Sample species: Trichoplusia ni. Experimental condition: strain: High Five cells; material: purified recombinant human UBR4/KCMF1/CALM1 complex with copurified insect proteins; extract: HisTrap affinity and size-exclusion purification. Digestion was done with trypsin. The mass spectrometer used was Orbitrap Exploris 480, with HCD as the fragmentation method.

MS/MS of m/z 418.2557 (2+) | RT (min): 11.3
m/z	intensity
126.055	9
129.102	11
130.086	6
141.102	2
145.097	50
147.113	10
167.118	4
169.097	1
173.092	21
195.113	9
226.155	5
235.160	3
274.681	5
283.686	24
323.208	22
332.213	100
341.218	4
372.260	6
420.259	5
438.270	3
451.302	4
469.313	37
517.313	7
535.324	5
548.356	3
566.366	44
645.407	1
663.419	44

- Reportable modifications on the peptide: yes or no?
  No reportable modification.

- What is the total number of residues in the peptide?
  Residues: 8.

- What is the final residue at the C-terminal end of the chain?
  Lysine [K].

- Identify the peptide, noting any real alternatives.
  TAPPPPKK (high)

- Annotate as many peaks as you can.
  y1 = 147.113 | y3 = 372.260 | y4 = 469.313 | y4^2 = 235.160 | y5 = 566.366 | y5^2 = 283.686 | y6 = 663.419 | y6^2 = 332.213 | b2 = 173.092 | y1-H2O = 129.102 | y1-NH3 = 130.086 | y4-H2O = 451.302 | a2 = 145.097 | internal AP-CO = 141.102 | internal PP-CO = 167.118 | internal AP = 169.097 | internal PP = 195.113 | internal PK = 226.155 | internal PPK = 323.208 | internal PPPK = 420.259 | internal PPPPK = 517.313

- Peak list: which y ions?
  y1, y3, y4, y5 and y6.